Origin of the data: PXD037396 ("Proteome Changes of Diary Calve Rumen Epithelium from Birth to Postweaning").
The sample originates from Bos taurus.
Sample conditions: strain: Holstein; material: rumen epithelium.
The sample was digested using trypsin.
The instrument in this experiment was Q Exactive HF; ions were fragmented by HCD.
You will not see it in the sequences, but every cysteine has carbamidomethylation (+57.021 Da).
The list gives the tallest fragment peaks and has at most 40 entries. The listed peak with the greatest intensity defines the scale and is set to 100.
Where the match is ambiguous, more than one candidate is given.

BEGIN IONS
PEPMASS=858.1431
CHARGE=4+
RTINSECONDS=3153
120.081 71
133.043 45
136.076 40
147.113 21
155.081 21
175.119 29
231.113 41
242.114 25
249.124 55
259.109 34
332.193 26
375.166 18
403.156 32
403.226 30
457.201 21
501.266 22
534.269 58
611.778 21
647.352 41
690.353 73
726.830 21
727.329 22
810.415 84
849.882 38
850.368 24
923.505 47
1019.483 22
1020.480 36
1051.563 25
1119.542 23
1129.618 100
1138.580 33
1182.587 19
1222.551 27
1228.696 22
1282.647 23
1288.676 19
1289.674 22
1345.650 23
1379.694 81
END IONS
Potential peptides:
#1 EFGSPDGVCLHSVDAAFTCPGSSQLYIMAGQK: strong, 90%
Mods: only the fixed ones | Chemical formula: C148H225N39O49S3 | Mass error: -1.2 ppm | Backbone bonds with an ion: 11 of 31 | Protein: Hemopexin (HPX, Q3SZV7) | Residues: 341-372 | Neutral mass: 3428.543 Da
Labelled peaks:
| m/z | ion |
|---|---|
| 147.113 | y1 |
| 332.193 | y3 |
| 403.226 | y4 |
| 534.269 | y5 |
| 647.352 | y6 |
| 810.415 | y7 |
| 923.505 | y8 |
| 1051.563 | y9 |
| 1138.580 | y10 |
| 1282.647 | y12 |
| 1379.694 | y13 |
| 690.353 | y13++ |
| 259.109 | b2-H2O |
| 403.156 | b4-H2O |
| 249.124 | a2 |
| 155.081 | int(PG) |
| 242.114 | int(GSP) |
| 457.201 | int(PGSSQ) |
| 120.081 | imm F |
| 133.043 | imm C(cam) |
| 136.076 | imm Y |